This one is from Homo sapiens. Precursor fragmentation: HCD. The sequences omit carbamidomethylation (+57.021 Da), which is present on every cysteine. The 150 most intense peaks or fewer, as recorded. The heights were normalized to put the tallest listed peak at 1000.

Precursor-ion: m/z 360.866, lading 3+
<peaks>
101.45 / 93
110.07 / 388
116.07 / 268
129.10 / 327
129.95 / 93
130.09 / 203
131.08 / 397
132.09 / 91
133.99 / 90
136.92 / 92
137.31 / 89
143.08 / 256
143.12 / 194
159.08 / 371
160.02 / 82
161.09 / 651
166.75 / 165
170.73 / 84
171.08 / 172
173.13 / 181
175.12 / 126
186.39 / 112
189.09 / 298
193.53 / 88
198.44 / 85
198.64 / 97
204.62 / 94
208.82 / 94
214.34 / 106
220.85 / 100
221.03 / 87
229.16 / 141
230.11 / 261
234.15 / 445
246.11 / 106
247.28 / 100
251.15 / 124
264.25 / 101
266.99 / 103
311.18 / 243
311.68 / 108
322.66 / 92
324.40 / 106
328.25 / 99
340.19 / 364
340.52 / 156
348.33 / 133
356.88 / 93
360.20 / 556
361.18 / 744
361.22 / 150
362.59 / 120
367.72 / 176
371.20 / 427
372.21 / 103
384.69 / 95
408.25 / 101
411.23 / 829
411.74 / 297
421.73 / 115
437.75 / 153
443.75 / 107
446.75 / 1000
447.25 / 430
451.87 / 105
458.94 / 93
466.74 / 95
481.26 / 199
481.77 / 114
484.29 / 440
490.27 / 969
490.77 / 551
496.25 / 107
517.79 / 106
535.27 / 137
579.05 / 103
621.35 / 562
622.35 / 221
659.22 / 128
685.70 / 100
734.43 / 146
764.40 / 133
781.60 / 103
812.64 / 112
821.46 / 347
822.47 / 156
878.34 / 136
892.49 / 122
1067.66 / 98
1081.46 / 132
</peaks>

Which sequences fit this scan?
TSASLHIHSK
Probability correct: 0.99

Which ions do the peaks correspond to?
234.15  y2
371.20  y3
484.29  y4
621.35  y5
311.18  y5++
734.43  y6
367.72  y6++
821.46  y7
411.23  y7++
892.49  y8
446.75  y8++
490.27  y9++
189.09  b2
129.10  y1-H2O
130.09  y1-NH3
437.75  y8-H2O++
481.26  y9-H2O++
171.08  b2-H2O
161.09  a2
131.08  int SA-CO
159.08  int SA
246.11  int SAS
251.15  int LH
110.07  imm H
311.68  y5++ iso1
372.21  y3 iso1
411.74  y7++ iso1
447.25  y8++ iso1
481.77  y9-H2O++ iso1
490.77  y9++ iso1
622.35  y5 iso1
822.47  y7 iso1

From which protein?
Tight junction protein 1 (TJP1, Q07157), residues 1443 to 1452.